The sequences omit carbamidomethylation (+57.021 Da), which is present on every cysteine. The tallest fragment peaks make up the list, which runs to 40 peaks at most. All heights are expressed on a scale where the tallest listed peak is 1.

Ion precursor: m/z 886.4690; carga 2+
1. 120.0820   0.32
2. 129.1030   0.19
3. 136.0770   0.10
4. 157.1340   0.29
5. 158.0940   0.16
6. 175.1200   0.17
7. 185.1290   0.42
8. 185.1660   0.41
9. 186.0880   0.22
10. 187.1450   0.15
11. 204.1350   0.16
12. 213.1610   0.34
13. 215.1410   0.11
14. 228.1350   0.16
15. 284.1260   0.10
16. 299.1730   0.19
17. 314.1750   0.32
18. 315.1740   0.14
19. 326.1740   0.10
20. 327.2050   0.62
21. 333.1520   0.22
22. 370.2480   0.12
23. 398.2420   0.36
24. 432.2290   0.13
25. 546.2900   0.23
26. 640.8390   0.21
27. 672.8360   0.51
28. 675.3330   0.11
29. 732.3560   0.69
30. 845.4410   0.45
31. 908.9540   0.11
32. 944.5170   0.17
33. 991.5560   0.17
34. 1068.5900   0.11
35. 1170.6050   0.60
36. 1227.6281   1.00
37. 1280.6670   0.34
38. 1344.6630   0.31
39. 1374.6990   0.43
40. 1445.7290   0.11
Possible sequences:
1) VINAFGPEVIGENVEGK	99%
Matched intensity: 65%
Bond coverage: 11 of 16
Precursor neutral mass: 1770.923 Da
Residues the ladder does not order: V1-I2, P7-E8, N13-E15, G16-K17
Peak labels: {"immonium F": 120.0820, "y1-H2O": 129.1030, "NA-CO internal": 158.0940, "a2": 185.1660, "NA internal": 186.0880, "y2": 204.1350, "b2": 213.1610, "IN internal": 228.1350, "GPE internal": 284.1260, "INA internal": 299.1730, "PEV internal": 326.1740, "b3": 327.2050, "a4": 370.2480, "b4": 398.2420, "y5": 546.2900, "y6": 675.3330, "y7": 732.3560, "y8": 845.4410, "y9": 944.5170, "y11": 1170.6050, "y12": 1227.6281, "y13": 1374.6990, "y14": 1445.7290}

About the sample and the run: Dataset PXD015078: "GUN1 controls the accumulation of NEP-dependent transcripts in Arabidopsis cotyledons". In terms of species, the sample is from Arabidopsis thaliana. Proteins were digested with trypsin. Measurements were performed with Q Exactive as the instrument.